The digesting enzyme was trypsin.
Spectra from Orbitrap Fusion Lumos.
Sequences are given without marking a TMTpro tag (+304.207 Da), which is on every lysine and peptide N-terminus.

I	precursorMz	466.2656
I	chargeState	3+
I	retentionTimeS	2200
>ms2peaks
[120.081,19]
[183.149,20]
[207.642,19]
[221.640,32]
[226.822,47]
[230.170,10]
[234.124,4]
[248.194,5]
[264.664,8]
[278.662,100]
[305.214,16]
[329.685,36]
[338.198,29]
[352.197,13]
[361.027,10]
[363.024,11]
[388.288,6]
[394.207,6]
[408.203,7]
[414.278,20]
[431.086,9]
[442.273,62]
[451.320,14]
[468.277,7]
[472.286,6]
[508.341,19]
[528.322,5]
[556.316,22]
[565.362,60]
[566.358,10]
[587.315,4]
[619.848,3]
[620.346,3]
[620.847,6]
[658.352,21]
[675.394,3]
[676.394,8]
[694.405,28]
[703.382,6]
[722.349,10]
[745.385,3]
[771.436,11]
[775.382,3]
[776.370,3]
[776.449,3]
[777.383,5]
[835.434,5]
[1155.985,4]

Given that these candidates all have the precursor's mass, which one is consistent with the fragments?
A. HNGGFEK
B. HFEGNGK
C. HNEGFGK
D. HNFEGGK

HNFEGGK, choice D. b and y ions with a match: 5 for A, 4 for B, 6 for C and 10 for D.

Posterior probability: 99%
Fragment annotation: 120.081: imm F; 221.640: b1 2+; 278.662: b2 2+; 305.214: whole tag; 352.197: b3 2+; 408.203: b4-NH3 2+; 414.278: a1; 442.273: b1; 451.320: y1; 508.341: y2; 528.322: a2; 556.316: b2; 565.362: y3; 675.394: a3; 676.394: y4-H2O; 694.405: y4; 703.382: b3